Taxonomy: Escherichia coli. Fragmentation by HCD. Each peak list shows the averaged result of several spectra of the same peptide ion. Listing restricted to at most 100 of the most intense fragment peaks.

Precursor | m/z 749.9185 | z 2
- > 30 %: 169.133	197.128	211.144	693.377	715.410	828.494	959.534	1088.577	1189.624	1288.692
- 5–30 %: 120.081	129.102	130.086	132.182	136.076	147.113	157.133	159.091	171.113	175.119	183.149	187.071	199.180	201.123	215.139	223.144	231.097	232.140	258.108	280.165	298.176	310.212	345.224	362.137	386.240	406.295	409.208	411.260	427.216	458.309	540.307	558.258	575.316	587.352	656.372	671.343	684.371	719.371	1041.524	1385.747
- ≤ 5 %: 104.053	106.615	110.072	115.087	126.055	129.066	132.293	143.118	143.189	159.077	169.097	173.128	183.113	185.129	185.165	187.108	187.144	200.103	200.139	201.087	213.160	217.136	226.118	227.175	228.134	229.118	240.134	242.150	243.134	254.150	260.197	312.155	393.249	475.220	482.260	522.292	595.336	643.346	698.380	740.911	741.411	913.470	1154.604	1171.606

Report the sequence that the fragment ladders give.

Precursor record: m/z 749.9185 | charge 2+ | neutral mass 1497.822 Da.

y ladder as read from the C-terminus, with water plus a proton (19.018) as the base:
y1 175.119: +156.101 = R
y2 232.140: +57.021 = G
y3 345.224: +113.084 = L/I
y4 458.309: +113.085 = L/I
y5 587.352: +129.043 = E
y6 715.410: +128.058 = Q
y7 828.494: +113.084 = L/I
y8 959.534: +131.040 = M
y9 1088.577: +129.043 = E
y10 1189.624: +101.047 = T
y11 1288.692: +99.068 = V
y12 1385.747: +97.055 = P
Whole peptide (MH+) minus the last y ion: 113.08 = L/I

The b ladder begins at 1.007 (a proton) and is read from the N-terminus:
b2 211.144: +210.137 = a mass that would fit L/I + P
b3 310.212: +99.068 = V
b4 411.260: +101.048 = T
b5 540.307: +129.047 = E
b6 671.343: +131.036 = M
b(n) 1041.524: +370.181 = a gap of unknown composition
b(n) 1154.604: +113.080 = L/I
Interval from the last b ion to the full peptide (MH+ less H2O): 326.22 = a gap of unknown composition

For the matched peptide, IPVTEMIQEIIGR, the calculated mass is 1497.823 Da. The mass differences alone cannot distinguish L from I.

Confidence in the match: 0.99
Ion assignments: 104.05 (imm. M), 143.12 (int IG-CO), 169.13 (int PV-CO), 171.11 (int IG), 173.13 (int VT-CO), 175.12 (y1), 183.11 (int VT-H2O), 183.15 (a2), 197.13 (int PV), 199.18 (int II-CO), 201.12 (int VT), 211.14 (b2), 215.14 (int EI-CO), 227.18 (int II), 231.10 (int TE), 232.14 (y2), 242.15 (int IQ), 243.13 (int EI), 258.11 (int QE), 280.17 (int PVT-H2O), 298.18 (int PVT), 310.21 (b3), 345.22 (y3), 362.14 (int TEM), 393.25 (b4-H2O), 411.26 (b4), 427.22 (int PVTE), 458.31 (y4), 475.22 (int TEMI), 522.29 (b5-H2O), 540.31 (b5), 558.26 (int PVTEM), 587.35 (y5), 643.35 (a6), 671.34 (b6), 684.37 (y12-H2O++), 693.38 (y12++), 698.38 (y6-NH3), 715.41 (y6), 740.91 (precursor-H2O++), 741.41 (precursor-NH3++), 828.49 (y7), 959.53 (y8), 1041.52 (b9), 1088.58 (y9), 1154.60 (b10), 1171.61 (y10-H2O), 1189.62 (y10), 1288.69 (y11), 1385.75 (y12)